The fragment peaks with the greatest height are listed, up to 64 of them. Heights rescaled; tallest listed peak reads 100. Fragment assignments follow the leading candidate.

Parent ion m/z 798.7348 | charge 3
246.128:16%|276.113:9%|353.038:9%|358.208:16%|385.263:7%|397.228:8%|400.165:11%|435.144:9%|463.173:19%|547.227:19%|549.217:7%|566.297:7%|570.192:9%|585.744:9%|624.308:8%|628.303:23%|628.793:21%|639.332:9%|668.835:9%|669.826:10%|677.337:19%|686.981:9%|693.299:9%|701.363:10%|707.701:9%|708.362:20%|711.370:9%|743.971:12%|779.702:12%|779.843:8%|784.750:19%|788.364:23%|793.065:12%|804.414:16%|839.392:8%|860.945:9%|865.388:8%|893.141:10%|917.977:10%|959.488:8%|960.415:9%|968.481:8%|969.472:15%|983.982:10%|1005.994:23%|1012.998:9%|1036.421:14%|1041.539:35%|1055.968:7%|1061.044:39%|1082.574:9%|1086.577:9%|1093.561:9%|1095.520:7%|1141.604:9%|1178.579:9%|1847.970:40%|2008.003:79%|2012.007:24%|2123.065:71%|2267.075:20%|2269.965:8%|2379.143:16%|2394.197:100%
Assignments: y4 at 358.21 | y10 at 1041.54 | y12^2 +HV at 639.33 | y18 at 1847.97 | y19 +C(cam) at 2008.00 | y20^2 +L at 1061.04 | y20^3 at 707.70 | b12^2 at 677.34 | a2 at 246.13 | prec-17^3 at 793.07 | prec at 2394.20
Candidates:
  C(cam)LLC(cam)GALSELHVPSEWLAPGGK [high, 90%]
Modifications: carbamidomethylation on C1 and carbamidomethylation on C4
Formula: C106H168N28O31S2
Calculated mass: 2393.1872 Da
Mass error: -1.9 ppm
Share of listed intensity explained: 36%
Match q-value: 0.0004
Taxon: Mus musculus

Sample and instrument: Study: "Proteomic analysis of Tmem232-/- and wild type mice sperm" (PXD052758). Sampled organism(s): Mus musculus. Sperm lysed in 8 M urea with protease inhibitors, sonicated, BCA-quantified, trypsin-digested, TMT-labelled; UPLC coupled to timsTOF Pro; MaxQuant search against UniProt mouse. Protein digestion was performed with trypsin. Instrument | timsTOF Pro. Note that fragments of known charge are reported as if singly charged.